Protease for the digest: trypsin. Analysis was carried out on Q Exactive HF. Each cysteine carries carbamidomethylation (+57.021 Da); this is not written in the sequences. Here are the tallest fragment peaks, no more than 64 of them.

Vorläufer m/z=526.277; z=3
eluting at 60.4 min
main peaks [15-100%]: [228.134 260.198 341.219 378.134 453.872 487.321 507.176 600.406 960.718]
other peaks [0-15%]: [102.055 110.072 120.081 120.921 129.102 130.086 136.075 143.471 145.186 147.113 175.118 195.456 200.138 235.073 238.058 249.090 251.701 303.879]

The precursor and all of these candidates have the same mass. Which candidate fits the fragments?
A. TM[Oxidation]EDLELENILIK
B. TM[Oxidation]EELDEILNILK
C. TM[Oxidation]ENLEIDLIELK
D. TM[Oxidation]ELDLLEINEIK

Option B.

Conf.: 0.99
Matched peaks: y1 147.113; y2 260.198; y4 487.321; y5 600.406; b2 249.090; b3 378.134; b4 507.176; y1-H2O 129.102; y1-NH3 130.086; LN-CO internal 200.138; LN internal 228.134; ILN internal 341.219; imm(E) 102.055